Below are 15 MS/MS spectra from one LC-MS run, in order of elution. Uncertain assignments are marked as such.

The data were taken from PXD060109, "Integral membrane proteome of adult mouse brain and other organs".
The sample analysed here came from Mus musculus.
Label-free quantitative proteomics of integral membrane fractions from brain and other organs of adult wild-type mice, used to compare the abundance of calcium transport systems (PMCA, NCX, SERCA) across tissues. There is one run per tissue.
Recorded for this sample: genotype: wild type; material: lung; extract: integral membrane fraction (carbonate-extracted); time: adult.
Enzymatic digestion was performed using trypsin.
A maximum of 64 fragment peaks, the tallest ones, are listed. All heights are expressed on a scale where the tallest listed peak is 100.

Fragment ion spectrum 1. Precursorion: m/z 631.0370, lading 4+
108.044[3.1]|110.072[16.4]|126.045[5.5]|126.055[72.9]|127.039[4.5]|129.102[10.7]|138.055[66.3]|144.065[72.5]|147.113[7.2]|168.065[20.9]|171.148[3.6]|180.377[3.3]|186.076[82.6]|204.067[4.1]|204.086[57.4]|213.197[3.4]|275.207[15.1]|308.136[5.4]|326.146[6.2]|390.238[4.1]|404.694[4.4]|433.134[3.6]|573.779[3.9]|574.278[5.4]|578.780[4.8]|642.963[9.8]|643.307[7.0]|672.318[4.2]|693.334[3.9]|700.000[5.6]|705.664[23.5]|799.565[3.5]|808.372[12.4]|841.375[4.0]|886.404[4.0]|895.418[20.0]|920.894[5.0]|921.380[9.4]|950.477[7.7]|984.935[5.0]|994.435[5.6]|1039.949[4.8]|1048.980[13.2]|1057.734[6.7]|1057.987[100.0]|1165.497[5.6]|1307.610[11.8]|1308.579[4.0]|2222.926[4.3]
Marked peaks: 110.07 imm. H, 129.10 y1-H2O, 138.06 HexNAc fragment, 144.07 HexNAc fragment, 147.11 y1, 168.07 HexNAc-2H2O, 186.08 HexNAc-H2O, 204.09 HexNAc, 275.21 y2, 308.14 b3-H2O, 326.15 b3, 390.24 y3, 404.69 b7²⁺, 642.96 y17³⁺, 693.33 b6, 705.66 Y0³⁺, 808.37 b7, 886.40 y16-H2O²⁺, 895.42 y16²⁺, 920.89 b17²⁺, 950.48 y8, 984.94 b18²⁺, 1057.99 Y0²⁺, 1165.50 b11, 1307.61 y12
First choice: TSHPNRDNAGDETQTTDKK plus O-linked sugar of composition HexNAc2 (+406.159 Da), site not determined
Confidence: strong, 90%

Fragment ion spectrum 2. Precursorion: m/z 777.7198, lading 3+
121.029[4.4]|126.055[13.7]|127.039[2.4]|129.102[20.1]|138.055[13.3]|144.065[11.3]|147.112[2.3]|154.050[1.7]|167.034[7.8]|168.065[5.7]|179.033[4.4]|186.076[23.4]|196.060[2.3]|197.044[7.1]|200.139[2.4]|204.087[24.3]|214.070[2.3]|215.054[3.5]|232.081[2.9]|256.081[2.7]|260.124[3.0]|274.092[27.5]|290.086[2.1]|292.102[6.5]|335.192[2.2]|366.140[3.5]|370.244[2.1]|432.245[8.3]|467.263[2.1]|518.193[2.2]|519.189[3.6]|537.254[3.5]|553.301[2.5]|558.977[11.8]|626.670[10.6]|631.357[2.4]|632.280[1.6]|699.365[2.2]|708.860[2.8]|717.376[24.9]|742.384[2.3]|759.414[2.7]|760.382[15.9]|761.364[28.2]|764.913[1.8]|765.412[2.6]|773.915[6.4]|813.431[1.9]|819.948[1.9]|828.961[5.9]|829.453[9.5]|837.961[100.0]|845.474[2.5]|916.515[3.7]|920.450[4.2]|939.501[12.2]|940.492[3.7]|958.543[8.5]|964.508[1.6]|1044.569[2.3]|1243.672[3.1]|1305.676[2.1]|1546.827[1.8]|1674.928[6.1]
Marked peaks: 129.10 y1-H2O, 138.06 HexNAc fragment, 144.07 HexNAc fragment, 147.11 y1, 168.07 HexNAc-2H2O, 186.08 HexNAc-H2O, 200.14 int AK, 204.09 HexNAc, 274.09 NeuAc-H2O, 292.10 NeuAc, 335.19 y3, 366.14 HexHexNAc, 370.24 b3, 432.25 y4, 467.26 b4-NH3, 558.98 Y0³⁺, 626.67 Y1³⁺, 631.36 b5, 699.37 y7-H2O, 708.86 y13-NH3²⁺, 717.38 y7, 742.38 b6-NH3, 759.41 b6, 764.91 b14²⁺, 765.41 y14-NH3²⁺, 773.92 y14²⁺, 813.43 b7-NH3, 837.96 Y0²⁺, 845.47 y8, 916.52 y9, 939.50 Y1²⁺, 958.54 b8, 1044.57 y10, 1243.67 b11, 1305.68 y12, 1546.83 y14, 1674.93 Y0
First choice: KLQNFQAKPSTPTSK, carrying O-linked sugar of composition HexNAc1Hex1NeuAc1 (+656.228 Da) at an undetermined site
Confidence: strong, 90%

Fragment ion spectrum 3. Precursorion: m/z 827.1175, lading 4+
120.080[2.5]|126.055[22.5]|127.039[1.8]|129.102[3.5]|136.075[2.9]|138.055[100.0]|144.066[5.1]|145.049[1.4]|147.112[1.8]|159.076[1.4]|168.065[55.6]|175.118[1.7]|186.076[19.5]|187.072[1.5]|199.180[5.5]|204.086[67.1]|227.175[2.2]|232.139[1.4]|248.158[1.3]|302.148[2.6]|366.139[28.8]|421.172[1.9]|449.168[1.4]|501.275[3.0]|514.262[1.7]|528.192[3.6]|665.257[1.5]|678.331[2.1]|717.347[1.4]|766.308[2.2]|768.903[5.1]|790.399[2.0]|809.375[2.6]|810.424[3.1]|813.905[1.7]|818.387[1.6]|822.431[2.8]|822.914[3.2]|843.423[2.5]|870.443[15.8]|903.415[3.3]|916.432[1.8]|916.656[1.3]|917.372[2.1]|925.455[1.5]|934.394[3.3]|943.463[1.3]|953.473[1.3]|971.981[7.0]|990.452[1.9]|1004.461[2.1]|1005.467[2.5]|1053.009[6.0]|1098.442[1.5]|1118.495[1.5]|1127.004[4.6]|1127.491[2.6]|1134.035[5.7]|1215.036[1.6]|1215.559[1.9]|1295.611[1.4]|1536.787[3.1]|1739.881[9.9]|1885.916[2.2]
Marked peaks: 136.08 imm. Y, 138.06 HexNAc fragment, 144.07 HexNAc fragment, 168.07 HexNAc-2H2O, 175.12 y1, 186.08 HexNAc-H2O, 204.09 HexNAc, 232.14 y2, 366.14 HexHexNAc, 528.19 Hex2HexNAc, 768.90 Y0²⁺, 790.40 y7, 870.44 Y1²⁺, 943.46 Y1+Fuc²⁺, 953.47 y8, 971.98 Y2²⁺, 1053.01 Y3²⁺, 1134.04 Y4²⁺, 1295.61 y11, 1536.79 Y0, 1739.88 Y1, 1885.92 Y1+Fuc
First choice: IKLDN[Glycan:HexNAc4Hex5Fuc1]YSTQELGR
Confidence: strong, 90%
Calculated mass: 3304.4339 Da

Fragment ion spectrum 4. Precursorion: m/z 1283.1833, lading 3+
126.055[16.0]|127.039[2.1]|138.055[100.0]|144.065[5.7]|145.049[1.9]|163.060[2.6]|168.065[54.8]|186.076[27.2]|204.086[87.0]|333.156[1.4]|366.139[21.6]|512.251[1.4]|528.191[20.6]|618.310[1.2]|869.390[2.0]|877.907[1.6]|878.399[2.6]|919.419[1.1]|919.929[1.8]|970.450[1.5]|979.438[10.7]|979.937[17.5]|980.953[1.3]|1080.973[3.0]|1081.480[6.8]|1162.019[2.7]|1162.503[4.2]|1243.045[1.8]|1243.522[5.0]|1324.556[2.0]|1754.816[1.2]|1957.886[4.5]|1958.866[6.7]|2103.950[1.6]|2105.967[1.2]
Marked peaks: 138.06 HexNAc fragment, 144.07 HexNAc fragment, 168.07 HexNAc-2H2O, 186.08 HexNAc-H2O, 204.09 HexNAc, 333.16 b3, 366.14 HexHexNAc, 512.25 y4, 528.19 Hex2HexNAc, 618.31 b5, 877.91 Y0²⁺, 979.44 y8, 1080.97 Y2²⁺, 1081.48 Y2²⁺ M+1, 1162.02 Y3²⁺, 1243.05 Y4²⁺, 1754.82 Y0, 1957.89 Y1, 2103.95 Y1+Fuc
First choice: GFQWVTGDN[Glycan:HexNAc4Hex7Fuc1]HTSYSR
Confidence: strong, 90%
Calculated mass: 3846.5260 Da

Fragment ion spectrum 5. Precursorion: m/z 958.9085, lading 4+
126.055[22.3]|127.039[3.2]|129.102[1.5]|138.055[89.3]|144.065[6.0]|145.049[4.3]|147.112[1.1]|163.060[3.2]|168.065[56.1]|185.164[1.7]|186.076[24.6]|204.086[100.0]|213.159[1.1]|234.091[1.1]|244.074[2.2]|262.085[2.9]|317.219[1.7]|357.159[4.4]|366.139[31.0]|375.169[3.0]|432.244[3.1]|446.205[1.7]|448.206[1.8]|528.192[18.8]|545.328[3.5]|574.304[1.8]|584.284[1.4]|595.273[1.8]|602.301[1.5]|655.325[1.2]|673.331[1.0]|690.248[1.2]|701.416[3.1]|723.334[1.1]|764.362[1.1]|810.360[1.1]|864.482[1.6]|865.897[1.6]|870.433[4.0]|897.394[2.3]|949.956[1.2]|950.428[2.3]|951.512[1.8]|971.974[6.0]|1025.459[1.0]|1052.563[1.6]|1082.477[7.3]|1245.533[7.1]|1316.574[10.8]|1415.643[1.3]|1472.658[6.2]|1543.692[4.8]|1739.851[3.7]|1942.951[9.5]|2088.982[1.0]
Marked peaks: 129.10 y1-H2O, 138.06 HexNAc fragment, 144.07 HexNAc fragment, 147.11 y1, 168.07 HexNAc-2H2O, 185.16 a2, 186.08 HexNAc-H2O, 204.09 HexNAc, 213.16 b2, 234.09 int C[Carbamidomethyl]T-CO, 244.07 int C[Carbamidomethyl]T-H2O, 262.09 int C[Carbamidomethyl]T, 317.22 y3, 366.14 HexHexNAc, 432.24 y4, 528.19 Hex2HexNAc, 545.33 y5, 701.42 y7, 764.36 y14²⁺, 864.48 y8, 870.43 Y0²⁺, 951.51 y9, 971.97 Y1²⁺, 1052.56 y10, 1739.85 Y0, 1942.95 Y1, 2088.98 Y1+Fuc
First choice: VISNNC[Carbamidomethyl]TSYGVLDIGK with an N-glycan of composition HexNAc4Hex7Fuc1 (+2092.745 Da); the site is not settled
Confidence: strong, 90%

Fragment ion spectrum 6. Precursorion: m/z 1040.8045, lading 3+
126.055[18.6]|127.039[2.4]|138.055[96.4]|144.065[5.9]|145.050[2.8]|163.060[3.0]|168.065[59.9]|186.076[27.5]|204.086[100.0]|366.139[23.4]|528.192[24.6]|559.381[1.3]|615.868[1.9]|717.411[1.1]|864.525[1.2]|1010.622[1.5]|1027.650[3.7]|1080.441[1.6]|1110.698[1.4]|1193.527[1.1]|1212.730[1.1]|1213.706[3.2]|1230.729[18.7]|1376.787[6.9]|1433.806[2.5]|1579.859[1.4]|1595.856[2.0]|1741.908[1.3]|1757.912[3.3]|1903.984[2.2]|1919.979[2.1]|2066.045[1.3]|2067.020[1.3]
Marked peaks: none made
First choice: no confident match

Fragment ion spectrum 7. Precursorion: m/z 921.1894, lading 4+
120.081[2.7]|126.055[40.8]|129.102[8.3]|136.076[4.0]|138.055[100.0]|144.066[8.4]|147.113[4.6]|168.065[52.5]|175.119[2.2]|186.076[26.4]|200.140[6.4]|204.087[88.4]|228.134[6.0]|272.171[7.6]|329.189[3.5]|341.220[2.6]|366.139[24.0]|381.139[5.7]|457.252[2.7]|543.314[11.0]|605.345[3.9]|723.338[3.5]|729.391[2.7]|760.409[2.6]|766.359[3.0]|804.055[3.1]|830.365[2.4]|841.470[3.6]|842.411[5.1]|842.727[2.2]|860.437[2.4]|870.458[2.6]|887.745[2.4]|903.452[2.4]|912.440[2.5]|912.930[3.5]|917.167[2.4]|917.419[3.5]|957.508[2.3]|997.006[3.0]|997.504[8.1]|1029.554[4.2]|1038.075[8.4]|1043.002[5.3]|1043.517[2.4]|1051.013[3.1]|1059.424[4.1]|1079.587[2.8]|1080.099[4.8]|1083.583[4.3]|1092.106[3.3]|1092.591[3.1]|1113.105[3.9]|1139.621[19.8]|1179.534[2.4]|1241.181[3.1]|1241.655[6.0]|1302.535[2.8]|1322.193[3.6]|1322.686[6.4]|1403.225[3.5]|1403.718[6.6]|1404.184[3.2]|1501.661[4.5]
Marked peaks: 120.08 imm. F, 136.08 imm. Y, 138.06 HexNAc fragment, 144.07 HexNAc fragment, 168.07 HexNAc-2H2O, 175.12 y1, 186.08 HexNAc-H2O, 204.09 HexNAc, 272.17 y2, 329.19 y3, 366.14 HexHexNAc, 605.35 y5, 760.41 b6-H2O, 841.47 y7, 1038.08 Y0²⁺, 1083.58 y9, 1139.62 Y1²⁺, 1322.19 Y3²⁺, 1322.69 Y3²⁺ M+1, 1403.23 Y4²⁺, 1403.72 Y4²⁺ M+1
First choice: FLFKNQTLELHVLYGPR carrying about 1607 Da of N-glycan of unsettled composition
Confidence: strong, 90%

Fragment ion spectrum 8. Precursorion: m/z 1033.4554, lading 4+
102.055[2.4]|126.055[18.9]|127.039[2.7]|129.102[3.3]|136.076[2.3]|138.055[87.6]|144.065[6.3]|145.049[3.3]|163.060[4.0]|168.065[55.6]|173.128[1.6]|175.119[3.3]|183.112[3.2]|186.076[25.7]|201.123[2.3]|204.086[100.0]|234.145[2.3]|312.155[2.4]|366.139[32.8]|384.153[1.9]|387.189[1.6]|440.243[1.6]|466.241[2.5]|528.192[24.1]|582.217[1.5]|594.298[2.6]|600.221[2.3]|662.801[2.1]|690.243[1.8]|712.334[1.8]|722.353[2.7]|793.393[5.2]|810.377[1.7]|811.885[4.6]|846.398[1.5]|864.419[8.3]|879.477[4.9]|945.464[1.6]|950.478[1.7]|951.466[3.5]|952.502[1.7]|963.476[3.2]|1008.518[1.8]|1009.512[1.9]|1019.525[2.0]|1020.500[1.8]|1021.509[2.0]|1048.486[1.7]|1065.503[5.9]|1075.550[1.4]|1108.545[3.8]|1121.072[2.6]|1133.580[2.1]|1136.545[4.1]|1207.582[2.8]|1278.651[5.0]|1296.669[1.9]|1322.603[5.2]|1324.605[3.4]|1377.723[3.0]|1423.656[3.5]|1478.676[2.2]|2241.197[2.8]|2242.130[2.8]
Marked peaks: 129.10 y1-H2O, 136.08 imm. Y, 138.06 HexNAc fragment, 144.07 HexNAc fragment, 168.07 HexNAc-2H2O, 173.13 int SL-CO, 183.11 int SL-H2O, 186.08 HexNAc-H2O, 201.12 int SL, 204.09 HexNAc, 234.15 y2, 366.14 HexHexNAc, 387.19 b4, 528.19 Hex2HexNAc, 846.40 b8-H2O, 864.42 b8, 945.46 b9-H2O, 963.48 b9, 1019.53 Y0²⁺, 1020.50 b10, 1021.51 b10 M+1, 1121.07 Y1²⁺, 1133.58 b11
First choice: ADSLYSQVVGLSASQANLSK, glycosylated (about 2093 Da of glycan, composition uncertain)
Confidence: strong, 90%

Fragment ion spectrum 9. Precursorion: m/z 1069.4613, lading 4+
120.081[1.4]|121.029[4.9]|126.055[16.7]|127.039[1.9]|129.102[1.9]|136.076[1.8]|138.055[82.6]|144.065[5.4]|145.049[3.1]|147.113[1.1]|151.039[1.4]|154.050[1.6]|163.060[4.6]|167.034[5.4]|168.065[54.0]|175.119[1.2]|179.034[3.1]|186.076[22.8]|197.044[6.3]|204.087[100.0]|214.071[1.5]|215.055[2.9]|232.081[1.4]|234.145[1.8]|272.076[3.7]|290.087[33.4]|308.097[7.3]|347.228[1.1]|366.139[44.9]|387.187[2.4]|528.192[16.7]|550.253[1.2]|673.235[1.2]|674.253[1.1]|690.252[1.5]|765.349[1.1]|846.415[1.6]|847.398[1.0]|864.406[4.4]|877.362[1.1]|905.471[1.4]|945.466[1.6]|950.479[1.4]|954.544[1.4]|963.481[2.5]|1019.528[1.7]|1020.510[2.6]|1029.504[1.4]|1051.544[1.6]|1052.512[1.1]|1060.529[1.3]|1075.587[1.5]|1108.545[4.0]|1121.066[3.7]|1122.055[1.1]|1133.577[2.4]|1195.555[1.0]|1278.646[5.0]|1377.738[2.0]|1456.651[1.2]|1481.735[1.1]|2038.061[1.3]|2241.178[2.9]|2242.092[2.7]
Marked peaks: 129.10 y1-H2O, 136.08 imm. Y, 138.06 HexNAc fragment, 144.07 HexNAc fragment, 147.11 y1, 168.07 HexNAc-2H2O, 186.08 HexNAc-H2O, 204.09 HexNAc, 234.15 y2, 290.09 NeuGc-H2O, 308.10 NeuGc, 347.23 y3, 366.14 HexHexNAc, 387.19 b4, 528.19 Hex2HexNAc, 550.25 b5, 765.35 b7, 846.42 b8-H2O, 847.40 b8-NH3, 864.41 b8, 905.47 y9, 945.47 b9-H2O, 963.48 b9, 1019.53 Y0²⁺, 1020.51 b10, 1075.59 y11, 1121.07 Y1²⁺, 1133.58 b11, 2038.06 Y0
First choice: ADSLYSQVVGLSASQAN[Glycan:HexNAc4Hex5NeuGc2]LSK
Confidence: strong, 90%
Calculated mass: 4273.8001 Da

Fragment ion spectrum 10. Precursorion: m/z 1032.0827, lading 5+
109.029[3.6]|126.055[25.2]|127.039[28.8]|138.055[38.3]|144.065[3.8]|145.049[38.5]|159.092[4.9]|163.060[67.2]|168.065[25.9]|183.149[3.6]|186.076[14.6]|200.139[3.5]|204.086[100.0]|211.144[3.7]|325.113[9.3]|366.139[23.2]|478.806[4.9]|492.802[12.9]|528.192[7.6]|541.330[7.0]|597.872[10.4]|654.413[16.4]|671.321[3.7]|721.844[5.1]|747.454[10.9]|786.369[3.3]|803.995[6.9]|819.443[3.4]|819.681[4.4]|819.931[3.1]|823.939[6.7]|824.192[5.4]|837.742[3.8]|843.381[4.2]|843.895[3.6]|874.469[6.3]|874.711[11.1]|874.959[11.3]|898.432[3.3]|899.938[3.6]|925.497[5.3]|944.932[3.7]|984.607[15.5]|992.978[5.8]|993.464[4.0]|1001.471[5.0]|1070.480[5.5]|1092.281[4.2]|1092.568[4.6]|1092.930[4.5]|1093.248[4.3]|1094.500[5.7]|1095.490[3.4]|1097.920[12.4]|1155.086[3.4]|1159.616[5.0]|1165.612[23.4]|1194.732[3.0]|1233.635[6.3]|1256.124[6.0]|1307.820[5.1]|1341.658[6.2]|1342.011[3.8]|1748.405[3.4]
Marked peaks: 138.06 HexNAc fragment, 144.07 HexNAc fragment, 159.09 imm. W, 168.07 HexNAc-2H2O, 183.15 int PI-CO, 186.08 HexNAc-H2O, 200.14 a2, 204.09 HexNAc, 211.14 int PI, 366.14 HexHexNAc, 492.80 b8²⁺, 528.19 Hex2HexNAc, 541.33 b9²⁺, 597.87 b10²⁺, 654.41 b11²⁺, 671.32 y12²⁺, 721.84 y13²⁺, 747.45 b12²⁺, 786.37 y14²⁺, 804.00 b13²⁺, 843.38 y15²⁺, 874.47 Y1⁴⁺, 898.43 y7, 899.94 y16²⁺, 984.61 b8, 992.98 y17²⁺, 1070.48 y9, 1097.92 Y0³⁺, 1165.61 Y1³⁺, 1194.73 b10, 1307.82 b11
First choice: NLKRPYIVPILWLN[Glycan:HexNAc2Hex9]ETGTIGDEKAEM[Oxidation]FK
Confidence: strong, 90%
Calculated mass: 5155.3715 Da

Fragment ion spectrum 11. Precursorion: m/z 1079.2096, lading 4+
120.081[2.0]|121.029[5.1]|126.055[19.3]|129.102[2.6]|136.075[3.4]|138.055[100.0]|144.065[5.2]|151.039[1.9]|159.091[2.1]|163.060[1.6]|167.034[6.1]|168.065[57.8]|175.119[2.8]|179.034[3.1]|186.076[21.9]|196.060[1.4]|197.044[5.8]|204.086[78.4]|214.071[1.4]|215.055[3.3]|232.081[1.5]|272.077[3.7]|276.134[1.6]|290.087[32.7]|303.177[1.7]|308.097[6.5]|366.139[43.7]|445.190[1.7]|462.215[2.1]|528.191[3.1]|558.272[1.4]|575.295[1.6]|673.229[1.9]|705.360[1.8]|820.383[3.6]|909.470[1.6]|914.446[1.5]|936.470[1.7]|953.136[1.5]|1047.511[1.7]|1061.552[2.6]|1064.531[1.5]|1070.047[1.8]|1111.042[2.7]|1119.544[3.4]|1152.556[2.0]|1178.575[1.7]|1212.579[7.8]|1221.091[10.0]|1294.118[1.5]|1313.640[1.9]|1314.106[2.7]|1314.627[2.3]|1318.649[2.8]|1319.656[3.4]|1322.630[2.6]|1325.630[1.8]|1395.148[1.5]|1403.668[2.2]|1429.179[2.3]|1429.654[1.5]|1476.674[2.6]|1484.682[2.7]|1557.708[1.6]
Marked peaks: 120.08 imm. F, 129.10 y1-H2O, 138.06 HexNAc fragment, 144.07 HexNAc fragment, 159.09 imm. W, 168.07 HexNAc-2H2O, 186.08 HexNAc-H2O, 204.09 HexNAc, 276.13 b2, 290.09 NeuGc-H2O, 308.10 NeuGc, 366.14 HexHexNAc, 445.19 b3-NH3, 462.22 b3, 528.19 Hex2HexNAc, 558.27 b4-NH3, 575.30 b4, 936.47 b7, 1047.51 b8-NH3, 1064.53 b8, 1119.54 Y0²⁺, 1178.58 b9, 1221.09 Y1²⁺, 1294.12 Y1+Fuc²⁺, 1322.63 Y2²⁺, 1403.67 Y3²⁺, 1484.68 Y4²⁺
First choice: QFWIFDVQNPDDVAKN[Glycan:HexNAc4Hex5Fuc1NeuGc1]SSK
Confidence: strong, 90%
Calculated mass: 4312.8051 Da

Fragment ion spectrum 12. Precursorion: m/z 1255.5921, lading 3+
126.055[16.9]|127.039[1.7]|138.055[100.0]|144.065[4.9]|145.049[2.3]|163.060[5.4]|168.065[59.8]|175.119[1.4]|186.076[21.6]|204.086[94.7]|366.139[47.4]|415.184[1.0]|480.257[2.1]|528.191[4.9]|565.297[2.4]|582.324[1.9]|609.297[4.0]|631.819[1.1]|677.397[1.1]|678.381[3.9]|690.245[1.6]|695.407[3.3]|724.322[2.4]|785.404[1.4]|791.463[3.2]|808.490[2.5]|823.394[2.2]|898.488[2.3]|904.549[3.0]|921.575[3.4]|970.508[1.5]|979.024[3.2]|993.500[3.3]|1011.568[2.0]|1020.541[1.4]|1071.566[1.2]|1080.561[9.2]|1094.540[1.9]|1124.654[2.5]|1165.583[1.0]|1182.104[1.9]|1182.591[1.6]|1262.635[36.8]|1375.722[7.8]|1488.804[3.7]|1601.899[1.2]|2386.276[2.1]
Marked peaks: none made
First choice: none found

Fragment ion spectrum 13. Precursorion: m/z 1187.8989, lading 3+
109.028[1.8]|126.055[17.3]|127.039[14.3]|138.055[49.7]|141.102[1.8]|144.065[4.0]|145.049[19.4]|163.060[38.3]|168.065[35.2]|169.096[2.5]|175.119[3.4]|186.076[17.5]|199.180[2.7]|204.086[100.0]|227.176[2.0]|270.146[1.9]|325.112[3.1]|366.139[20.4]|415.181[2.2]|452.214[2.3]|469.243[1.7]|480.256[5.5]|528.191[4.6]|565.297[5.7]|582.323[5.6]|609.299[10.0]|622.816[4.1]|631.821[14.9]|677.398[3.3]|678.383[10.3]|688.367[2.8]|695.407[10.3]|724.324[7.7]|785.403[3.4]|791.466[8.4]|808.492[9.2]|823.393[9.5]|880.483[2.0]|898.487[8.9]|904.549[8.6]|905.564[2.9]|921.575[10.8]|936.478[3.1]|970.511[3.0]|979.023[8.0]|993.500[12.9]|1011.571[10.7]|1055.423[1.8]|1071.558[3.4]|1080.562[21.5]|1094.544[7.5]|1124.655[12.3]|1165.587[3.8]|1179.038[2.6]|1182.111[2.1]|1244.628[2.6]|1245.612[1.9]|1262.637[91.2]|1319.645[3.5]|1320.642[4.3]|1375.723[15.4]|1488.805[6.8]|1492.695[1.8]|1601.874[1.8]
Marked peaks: none made
First choice: none found

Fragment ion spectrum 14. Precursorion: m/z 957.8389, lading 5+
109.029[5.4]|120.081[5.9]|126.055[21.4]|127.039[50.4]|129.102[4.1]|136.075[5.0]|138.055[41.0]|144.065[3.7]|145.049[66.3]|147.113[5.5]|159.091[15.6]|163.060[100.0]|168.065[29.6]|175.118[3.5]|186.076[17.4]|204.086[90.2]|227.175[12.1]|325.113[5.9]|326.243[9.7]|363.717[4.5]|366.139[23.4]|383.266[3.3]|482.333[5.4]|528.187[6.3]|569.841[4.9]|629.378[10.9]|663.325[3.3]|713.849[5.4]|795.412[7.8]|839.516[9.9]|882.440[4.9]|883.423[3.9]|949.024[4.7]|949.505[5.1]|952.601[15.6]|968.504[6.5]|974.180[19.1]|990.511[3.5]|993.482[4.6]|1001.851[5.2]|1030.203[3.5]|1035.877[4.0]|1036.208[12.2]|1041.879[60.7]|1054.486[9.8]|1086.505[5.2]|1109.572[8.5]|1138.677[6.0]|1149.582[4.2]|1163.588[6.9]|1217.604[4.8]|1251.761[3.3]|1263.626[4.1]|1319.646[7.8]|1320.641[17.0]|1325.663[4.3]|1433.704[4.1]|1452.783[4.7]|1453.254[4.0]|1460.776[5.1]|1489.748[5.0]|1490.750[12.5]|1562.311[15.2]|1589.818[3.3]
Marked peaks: 120.08 imm. F, 129.10 y1-H2O, 136.08 imm. Y, 138.06 HexNAc fragment, 144.07 HexNAc fragment, 147.11 y1, 159.09 imm. W, 168.07 HexNAc-2H2O, 186.08 HexNAc-H2O, 204.09 HexNAc, 227.18 int IL, 363.72 b6²⁺, 366.14 HexHexNAc, 528.19 Hex2HexNAc, 569.84 b9²⁺, 629.38 b5, 663.33 y12²⁺, 713.85 y13²⁺, 839.52 b7, 882.44 y7, 883.42 y16-NH3²⁺, 952.60 b8, 974.18 Y0³⁺, 1041.88 Y1³⁺, 1054.49 y9, 1109.57 Y2³⁺, 1138.68 b9, 1163.59 Y3³⁺, 1217.60 Y4³⁺, 1251.76 b10, 1460.78 Y0²⁺, 1562.31 Y1²⁺
First choice: RPYIVPILWLN[Glycan:HexNAc2Hex9]ETGTIGDEKAEMFK
Confidence: strong, 90%
Calculated mass: 4784.1546 Da

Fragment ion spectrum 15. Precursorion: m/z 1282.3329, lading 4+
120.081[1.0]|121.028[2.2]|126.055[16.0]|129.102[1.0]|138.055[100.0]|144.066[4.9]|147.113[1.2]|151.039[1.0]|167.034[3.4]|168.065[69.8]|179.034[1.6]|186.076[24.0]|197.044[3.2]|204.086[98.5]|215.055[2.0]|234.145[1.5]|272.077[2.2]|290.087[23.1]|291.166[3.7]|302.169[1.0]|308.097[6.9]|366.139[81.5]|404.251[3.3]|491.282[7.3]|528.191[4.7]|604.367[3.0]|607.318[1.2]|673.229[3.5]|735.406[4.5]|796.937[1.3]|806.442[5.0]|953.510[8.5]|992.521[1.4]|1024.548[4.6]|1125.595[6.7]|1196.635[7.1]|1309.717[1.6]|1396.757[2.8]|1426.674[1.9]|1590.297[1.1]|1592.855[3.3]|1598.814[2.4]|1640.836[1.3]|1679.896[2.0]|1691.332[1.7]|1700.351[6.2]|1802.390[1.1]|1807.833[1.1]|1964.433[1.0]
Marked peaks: 120.08 imm. F, 129.10 y1-H2O, 138.06 HexNAc fragment, 144.07 HexNAc fragment, 147.11 y1, 168.07 HexNAc-2H2O, 186.08 HexNAc-H2O, 204.09 HexNAc, 234.15 y2, 290.09 NeuGc-H2O, 291.17 y3, 308.10 NeuGc, 366.14 HexHexNAc, 404.25 y4, 491.28 y5, 528.19 Hex2HexNAc, 604.37 y6, 607.32 b5, 735.41 y7, 796.94 y16²⁺, 806.44 y8, 953.51 y9, 1024.55 y10, 1125.60 y11, 1196.64 y12, 1309.72 y13, 1396.76 y14, 1592.86 y16, 1598.81 Y0²⁺, 1679.90 y17, 1700.35 Y1²⁺
First choice: ELVHQSN[Glycan:HexNAc4Hex5NeuGc1]TSNIFFSPVSIATAFAMLSLGSK
Confidence: strong, 90%
Calculated mass: 5125.2994 Da